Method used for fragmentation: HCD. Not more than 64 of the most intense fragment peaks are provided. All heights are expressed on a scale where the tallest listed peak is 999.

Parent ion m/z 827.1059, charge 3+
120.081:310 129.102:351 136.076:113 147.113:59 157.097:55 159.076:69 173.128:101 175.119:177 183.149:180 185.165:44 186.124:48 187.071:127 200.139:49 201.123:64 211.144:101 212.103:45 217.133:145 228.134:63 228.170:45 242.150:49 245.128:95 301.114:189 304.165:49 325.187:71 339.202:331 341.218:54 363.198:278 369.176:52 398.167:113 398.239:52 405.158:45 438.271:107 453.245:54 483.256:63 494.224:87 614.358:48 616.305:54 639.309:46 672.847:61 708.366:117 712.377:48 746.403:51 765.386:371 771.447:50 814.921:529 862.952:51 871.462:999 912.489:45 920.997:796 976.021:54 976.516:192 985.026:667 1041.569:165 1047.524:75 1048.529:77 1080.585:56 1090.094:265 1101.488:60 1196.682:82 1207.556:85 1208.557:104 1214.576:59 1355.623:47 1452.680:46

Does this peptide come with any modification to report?
No, there is none to report.

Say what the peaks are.
mz,ion
175.119,y1
363.198,y3
616.305,y11++
672.847,y12++
708.366,y13++
765.386,y14++
814.921,y15++
871.462,y16++
920.997,y17++
985.026,y18++
1041.569,y19++
1090.094,y20++
187.071,b2
301.114,b3
398.167,b4
639.309,b6
1101.488,y10-NH3
1214.576,y11-NH3
862.952,y16-NH3++
912.489,y17-NH3++
976.021,y18-H2O++
976.516,y18-NH3++
494.224,b5-NH3
159.076,a2
183.149,internal PL-CO
200.139,internal QV-CO
211.144,internal PL
212.103,internal NP
228.134,internal QV
242.150,internal LQ
325.187,internal NPL
339.202,internal PLQ
341.218,internal LQV
398.239,internal LVNA
438.271,internal PLQV
453.245,internal NPLQ

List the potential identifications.
1) GENPLQVLVNAIINSGPREDSTR (prob. 0.99)

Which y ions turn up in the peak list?
y1, y3, y11, y12, y13, y14, y15, y16, y17, y18, y19 and y20.

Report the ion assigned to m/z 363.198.
m/z 363.198 is y3: the last 3 residues (STR), charge 1+.

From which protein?
Small ribosomal subunit protein uS7 (RPS5, P46782), residues 105 to 127.

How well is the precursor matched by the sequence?
The theoretical value, m/z 827.1015, yields a relative error of +5.3 ppm.